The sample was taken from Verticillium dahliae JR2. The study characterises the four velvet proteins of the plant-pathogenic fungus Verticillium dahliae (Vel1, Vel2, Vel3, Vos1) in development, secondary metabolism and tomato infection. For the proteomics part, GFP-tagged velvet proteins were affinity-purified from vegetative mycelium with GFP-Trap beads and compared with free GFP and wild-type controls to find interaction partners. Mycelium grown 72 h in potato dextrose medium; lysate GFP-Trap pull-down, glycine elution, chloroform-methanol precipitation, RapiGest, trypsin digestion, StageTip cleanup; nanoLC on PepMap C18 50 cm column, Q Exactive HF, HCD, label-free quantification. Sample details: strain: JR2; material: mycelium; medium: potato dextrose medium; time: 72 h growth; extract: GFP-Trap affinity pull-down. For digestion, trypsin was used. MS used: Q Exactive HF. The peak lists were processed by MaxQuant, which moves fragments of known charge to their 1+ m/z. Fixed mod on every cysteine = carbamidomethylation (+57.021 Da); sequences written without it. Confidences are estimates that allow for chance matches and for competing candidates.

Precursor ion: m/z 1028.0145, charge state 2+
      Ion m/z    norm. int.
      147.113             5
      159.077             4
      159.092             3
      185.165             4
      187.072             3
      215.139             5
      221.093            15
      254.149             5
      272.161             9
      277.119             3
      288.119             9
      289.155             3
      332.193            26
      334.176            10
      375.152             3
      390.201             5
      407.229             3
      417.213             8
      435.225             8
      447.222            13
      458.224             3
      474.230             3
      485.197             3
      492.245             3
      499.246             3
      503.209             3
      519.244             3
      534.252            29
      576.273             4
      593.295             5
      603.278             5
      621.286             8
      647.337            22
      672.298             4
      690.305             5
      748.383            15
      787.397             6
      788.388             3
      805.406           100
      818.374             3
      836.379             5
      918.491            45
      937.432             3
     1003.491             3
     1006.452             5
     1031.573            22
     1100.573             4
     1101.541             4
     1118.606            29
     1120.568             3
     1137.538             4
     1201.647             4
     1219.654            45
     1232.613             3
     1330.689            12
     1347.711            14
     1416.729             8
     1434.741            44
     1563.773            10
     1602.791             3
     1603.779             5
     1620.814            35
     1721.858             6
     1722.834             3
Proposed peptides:
* YGLTGESQTSLIGTLSDGQK (0.99)
Calculated mass: 2054.0168 Da; Cleavages seen: 17 of 19; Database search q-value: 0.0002
Fragment ions:
y1 147.113
y3 332.193
y4 447.222
y5 534.252
y6 647.337
y7 748.383
y8 805.406
y9 918.491
y10 1031.573
y11 1118.606
y12 1219.654
y13 1347.711
y14 1434.741
y15 1563.773
y16 1620.814
y17 1721.858
b2 221.093
b3 334.176
b4 435.225
b5 492.245
b6 621.286
b8 836.379
b9 937.432
b11 1137.538
y8-H2O 787.397
y12-H2O 1201.647
y13-NH3 1330.689
y14-H2O 1416.729
y16-H2O 1602.791
y16-NH3 1603.779
b4-H2O 417.213
b5-H2O 474.230
b6-H2O 603.278
b7-H2O 690.305
b8-H2O 818.374
b10-H2O 1006.452
b12-H2O 1232.613
a4 407.229
a6 593.295
int. TG 159.077
int. GE 187.072
int. LT 215.139
int. GLT-H2O 254.149
int. GLT 272.161
int. TGE 288.119
int. TGES 375.152